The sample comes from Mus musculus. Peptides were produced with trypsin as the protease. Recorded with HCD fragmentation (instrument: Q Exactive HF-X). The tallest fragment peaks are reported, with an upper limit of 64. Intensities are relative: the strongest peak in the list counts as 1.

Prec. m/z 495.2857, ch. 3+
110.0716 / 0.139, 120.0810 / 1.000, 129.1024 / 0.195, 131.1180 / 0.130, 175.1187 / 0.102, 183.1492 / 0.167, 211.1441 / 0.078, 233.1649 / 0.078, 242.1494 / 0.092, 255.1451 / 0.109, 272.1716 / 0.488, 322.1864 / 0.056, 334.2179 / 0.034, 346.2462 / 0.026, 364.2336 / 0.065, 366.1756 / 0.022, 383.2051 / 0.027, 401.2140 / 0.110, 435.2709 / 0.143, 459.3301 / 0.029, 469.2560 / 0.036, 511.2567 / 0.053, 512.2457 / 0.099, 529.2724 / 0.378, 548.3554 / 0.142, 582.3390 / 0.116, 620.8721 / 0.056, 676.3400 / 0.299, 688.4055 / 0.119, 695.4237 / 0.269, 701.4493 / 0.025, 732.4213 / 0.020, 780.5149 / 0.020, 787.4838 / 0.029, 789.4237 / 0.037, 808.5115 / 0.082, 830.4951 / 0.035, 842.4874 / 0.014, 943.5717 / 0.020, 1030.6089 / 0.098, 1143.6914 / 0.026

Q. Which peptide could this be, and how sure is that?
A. ILHALFLFQEPR (99%)

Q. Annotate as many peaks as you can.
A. 175.1187 -> y1 | 272.1716 -> y2 | 401.2140 -> y3 | 529.2724 -> y4 | 676.3400 -> y5 | 789.4237 -> y6 | 364.2336 -> b3 | 435.2709 -> b4 | 548.3554 -> b5 | 695.4237 -> b6 | 808.5115 -> b7 | 255.1451 -> y2-NH3 | 383.2051 -> y3-H2O | 511.2567 -> y4-H2O | 512.2457 -> y4-NH3 | 780.5149 -> a7 | 322.1864 -> int(LHA) | 469.2560 -> int(HALF) | 110.0716 -> H immonium | 120.0810 -> F immonium
Further peaks fit a co-eluting peptide: IQPLSLEELLAKK, 3+, precursor 494.64. Ions: 242.1494 -> b2 | 346.2462 -> y3 | 459.3301 -> y4 | 830.4951 -> y7 | 1030.6089 -> y9 | 1143.6914 -> y10